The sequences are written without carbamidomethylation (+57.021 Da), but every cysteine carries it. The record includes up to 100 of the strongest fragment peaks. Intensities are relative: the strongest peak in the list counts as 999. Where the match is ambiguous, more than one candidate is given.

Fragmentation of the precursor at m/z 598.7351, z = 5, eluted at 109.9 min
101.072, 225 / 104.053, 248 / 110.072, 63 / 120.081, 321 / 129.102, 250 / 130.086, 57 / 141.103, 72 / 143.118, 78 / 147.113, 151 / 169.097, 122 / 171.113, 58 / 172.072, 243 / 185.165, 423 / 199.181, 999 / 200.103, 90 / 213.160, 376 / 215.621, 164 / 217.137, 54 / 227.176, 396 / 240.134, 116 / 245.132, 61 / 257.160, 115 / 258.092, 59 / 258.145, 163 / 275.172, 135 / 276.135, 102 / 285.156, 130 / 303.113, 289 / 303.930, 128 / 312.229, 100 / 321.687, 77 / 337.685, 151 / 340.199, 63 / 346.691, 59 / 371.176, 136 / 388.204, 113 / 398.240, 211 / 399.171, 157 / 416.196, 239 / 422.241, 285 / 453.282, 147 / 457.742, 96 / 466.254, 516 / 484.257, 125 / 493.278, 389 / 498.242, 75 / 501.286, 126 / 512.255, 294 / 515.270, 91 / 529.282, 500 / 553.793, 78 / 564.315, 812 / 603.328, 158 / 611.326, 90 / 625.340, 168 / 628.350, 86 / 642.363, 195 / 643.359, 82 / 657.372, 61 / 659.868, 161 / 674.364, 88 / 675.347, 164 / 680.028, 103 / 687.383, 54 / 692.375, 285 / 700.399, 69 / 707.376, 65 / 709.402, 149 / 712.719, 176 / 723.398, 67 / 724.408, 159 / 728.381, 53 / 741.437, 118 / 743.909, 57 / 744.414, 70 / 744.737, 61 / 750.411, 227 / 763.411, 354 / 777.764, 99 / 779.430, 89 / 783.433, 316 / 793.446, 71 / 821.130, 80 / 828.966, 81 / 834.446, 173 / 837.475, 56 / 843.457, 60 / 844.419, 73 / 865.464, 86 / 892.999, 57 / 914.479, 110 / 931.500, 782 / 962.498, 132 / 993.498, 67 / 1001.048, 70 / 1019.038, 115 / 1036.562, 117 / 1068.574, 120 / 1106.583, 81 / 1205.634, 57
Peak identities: 199.181: a2, 564.315: y5, 931.500: y9, 466.254: y9^2+, 529.282: b5, 185.165: internal-IV-CO, 227.176: b2, 493.278: y4, 213.160: internal-IV, 763.411: y7, 120.081: immonium F, 783.433: y22^3+, 512.255: b5-NH3, 303.113: internal-GNM, 692.375: y6, 422.241: y3, 129.102: y1-H2O, 104.053: immonium M, 172.072: internal-GN, 416.196: internal-LGNM, 750.411: y21^3+, 101.072: immonium Q, 398.240: b4, 642.363: b6, 712.719: y20^3+, 834.446: y8, 625.340: b6-NH3, 675.347: y6-NH3, 258.145: y2-NH3, 724.408: b7-NH3, 147.113: y1, 275.172: y2, 962.498: y18^2+, 285.156: internal-LGN, 501.286: a5, 169.097: internal-PA, 1068.574: y20^2+, 741.437: b7, 240.134: internal-PAA, 257.160: y2-H2O, 1019.038: y19^2+, 914.479: y9-NH3, 276.135: internal-FQ, 312.229: internal-VIV, 457.742: y9-NH3^2+, 200.103: internal-AQ, 865.464: y16^2+, 821.130: y23^3+, 143.118: internal-LG-CO, 141.103: internal-PA-CO, 110.072: immonium H, 245.132: internal-MI, 346.691: y6^2+, 171.113: internal-LG, 130.086: y1-NH3, 217.137: internal-MI-CO
Top hit: LLGNMIVIVLGHHLGKDFTPAAQAAFQK
Confidence: 0.99
Runners-up: n/a
Mods: none; Chemical formula: C138H221N37O35S; Theoretical neutral mass: 2988.6372 Da; Precursor mass error: +0.7 ppm; Explained intensity: 76%; Bonds covered: 18 of 27; Precursor neutral mass: 2988.639 Da; Order taken from the database: G3-N4, G11-H12, H13-T19

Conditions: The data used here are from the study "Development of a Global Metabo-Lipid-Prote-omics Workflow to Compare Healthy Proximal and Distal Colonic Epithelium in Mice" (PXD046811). Organism of origin: Mus musculus. The sample: genotype: wild type; health: healthy. The protein sample was treated with trypsin for digestion. Precursors were fragmented using HCD; instrument: Q Exactive HF-X.